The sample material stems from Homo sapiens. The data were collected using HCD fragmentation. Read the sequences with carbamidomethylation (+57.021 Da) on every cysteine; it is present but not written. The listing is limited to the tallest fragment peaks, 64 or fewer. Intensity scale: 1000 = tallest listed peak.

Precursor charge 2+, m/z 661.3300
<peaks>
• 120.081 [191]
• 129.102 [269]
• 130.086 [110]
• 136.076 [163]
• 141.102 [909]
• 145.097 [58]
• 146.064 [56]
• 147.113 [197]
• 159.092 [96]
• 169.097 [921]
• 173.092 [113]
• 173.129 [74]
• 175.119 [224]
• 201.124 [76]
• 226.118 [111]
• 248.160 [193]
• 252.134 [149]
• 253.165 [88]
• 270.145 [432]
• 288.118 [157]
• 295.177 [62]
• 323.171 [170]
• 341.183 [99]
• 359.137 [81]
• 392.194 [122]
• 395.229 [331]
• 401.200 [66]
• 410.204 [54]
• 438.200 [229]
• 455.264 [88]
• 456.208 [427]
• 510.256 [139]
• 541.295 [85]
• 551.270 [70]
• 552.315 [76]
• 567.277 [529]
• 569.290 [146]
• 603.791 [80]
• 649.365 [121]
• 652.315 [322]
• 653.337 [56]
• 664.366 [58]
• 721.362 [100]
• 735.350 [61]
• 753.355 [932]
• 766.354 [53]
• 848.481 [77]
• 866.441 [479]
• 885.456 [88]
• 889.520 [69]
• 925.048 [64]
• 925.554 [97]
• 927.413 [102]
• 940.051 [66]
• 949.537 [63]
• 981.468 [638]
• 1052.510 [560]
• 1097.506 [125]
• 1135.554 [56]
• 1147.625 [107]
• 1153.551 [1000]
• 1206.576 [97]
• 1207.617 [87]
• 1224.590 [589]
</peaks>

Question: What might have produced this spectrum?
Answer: PATADIWGDFTK (strong)

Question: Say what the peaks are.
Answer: 147.113: y1; 248.160: y2; 395.229: y3; 510.256: y4; 567.277: y5; 753.355: y6; 866.441: y7; 981.468: y8; 1052.510: y9; 1153.551: y10; 1224.590: y11; 169.097: b2; 270.145: b3; 341.183: b4; 456.208: b5; 569.290: b6; 927.413: b9; 129.102: y1-H2O; 130.086: y1-NH3; 735.350: y6-H2O; 1206.576: y11-H2O; 603.791: y11-H2O^2+; 252.134: b3-H2O; 323.171: b4-H2O; 438.200: b5-H2O; 141.102: a2; 541.295: a6; 652.315: p-H2O^2+; 145.097: AT-CO internal; 173.092: AT internal; 288.118: TAD internal; 359.137: WGD internal; 401.200: TADI internal; 120.081: immonium F; 159.092: immonium W

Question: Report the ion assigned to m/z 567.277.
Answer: The m/z 567.277 peak is y5, meaning the last 5 residues (GDFTK), charge 1+.

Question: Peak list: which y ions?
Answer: y1, y2, y3, y4, y5, y6, y7, y8, y9, y10 and y11.